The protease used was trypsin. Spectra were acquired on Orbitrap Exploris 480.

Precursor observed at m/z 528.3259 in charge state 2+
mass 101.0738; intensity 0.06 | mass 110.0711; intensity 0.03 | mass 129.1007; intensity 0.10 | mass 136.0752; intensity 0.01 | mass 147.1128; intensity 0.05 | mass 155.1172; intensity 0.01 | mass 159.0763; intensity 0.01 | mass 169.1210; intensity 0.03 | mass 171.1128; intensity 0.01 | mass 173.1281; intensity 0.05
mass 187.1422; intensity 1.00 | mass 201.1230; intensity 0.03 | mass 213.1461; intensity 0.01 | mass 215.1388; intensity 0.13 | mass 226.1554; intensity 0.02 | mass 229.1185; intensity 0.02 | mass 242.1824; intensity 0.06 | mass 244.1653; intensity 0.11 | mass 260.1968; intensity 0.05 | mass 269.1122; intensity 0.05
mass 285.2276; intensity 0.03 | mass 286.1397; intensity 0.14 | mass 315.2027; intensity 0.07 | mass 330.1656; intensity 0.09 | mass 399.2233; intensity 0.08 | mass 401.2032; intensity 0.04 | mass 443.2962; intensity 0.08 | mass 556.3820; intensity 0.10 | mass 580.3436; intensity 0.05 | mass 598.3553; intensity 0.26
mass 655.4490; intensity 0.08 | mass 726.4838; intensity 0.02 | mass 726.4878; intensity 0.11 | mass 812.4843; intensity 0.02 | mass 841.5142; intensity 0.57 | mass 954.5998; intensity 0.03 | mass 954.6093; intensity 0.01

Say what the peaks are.
147.1128 (y(1) +K), 244.1653 (y(2) +P), 315.2027 (y(3) +A), 443.2962 (y(4) +K), 556.3820 (y(5) +I), 655.4490 (y(6) +V), 726.4878 (y(7) +A), 841.5142 (y(8) +D), 954.5998 (y(9) +I), 215.1388 (b(2) +TI), 330.1656 (b(3) +D), 401.2032 (b(4) +A), 812.4843 (b(8)), 129.1007 (y(1)-18), 226.1554 (y(2)-18), 187.1422 (a(2)), 171.1128 (int AV), 201.1230 (int ID-28), 229.1185 (int ID), 286.1397 (int DAV), 399.2233 (int IDAV)

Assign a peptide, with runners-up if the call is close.
* TIDAVIKAPK | high, 99%

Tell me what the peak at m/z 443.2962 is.
At m/z 443.2962: y(4), corresponding to the last 4 residues (KAPK), charge 1+.

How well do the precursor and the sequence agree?
The calculated value is m/z 528.3266, and the resulting error is -1.3 ppm.